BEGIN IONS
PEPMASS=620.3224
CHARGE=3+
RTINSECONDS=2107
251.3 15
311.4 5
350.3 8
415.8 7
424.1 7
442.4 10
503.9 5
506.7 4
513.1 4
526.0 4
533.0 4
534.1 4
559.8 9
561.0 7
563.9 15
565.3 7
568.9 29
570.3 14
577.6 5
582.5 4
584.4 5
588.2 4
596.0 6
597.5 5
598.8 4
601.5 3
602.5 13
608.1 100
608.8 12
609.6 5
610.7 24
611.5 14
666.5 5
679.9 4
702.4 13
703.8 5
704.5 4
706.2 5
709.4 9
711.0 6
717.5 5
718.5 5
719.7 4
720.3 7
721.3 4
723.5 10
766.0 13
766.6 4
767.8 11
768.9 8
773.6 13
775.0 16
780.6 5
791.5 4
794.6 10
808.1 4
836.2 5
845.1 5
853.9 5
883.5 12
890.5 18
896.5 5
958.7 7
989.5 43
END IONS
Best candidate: EIVHIQAGQC[Carbamidomethyl]GNQIGTK[Label:13C(6)]
Confidence: 0.99
Other contenders: none found
Mods: carbamidomethylation on C10 and a heavy SILAC label on K17; Molecular formula: C71[13C]6H129N25O26S; Precursor mass error: -0.5 ppm; Intensity explained: 29%; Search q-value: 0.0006; Protein: Tubulin beta-6 chain (Tubb6, Q922F4); Residues: 3-19; Species: Mus musculus; Measured neutral mass: 1857.945 Da
Identified fragments:
m/z 666.5: y6
m/z 723.5: y7
m/z 883.5: y8
m/z 442.4: y8++
m/z 570.3: y11++
m/z 720.3: b6
m/z 791.5: b7
m/z 568.9: b10++
m/z 597.5: b11++
m/z 775.0: b14++
m/z 853.9: b16++
m/z 702.4: b6-H2O
m/z 773.6: b7-H2O
m/z 559.8: b10-H2O++
m/z 709.4: b13-H2O++
m/z 766.0: b14-H2O++
m/z 794.6: b15-H2O++
m/z 721.3: b6 isotope

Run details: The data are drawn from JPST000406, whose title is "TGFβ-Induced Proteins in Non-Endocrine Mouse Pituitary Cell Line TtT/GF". Sample species: Mus musculus. Experimental condition: strain: TtT/GF; material: cultured cells; silac mix: vehicle (light) and SB431542 TGFβ receptor I inhibitor (heavy); fraction: fraction 22. Protein cleavage by trypsin. Data were collected on LTQ Orbitrap. MS2 resolution: low (0.5 m/z tolerance).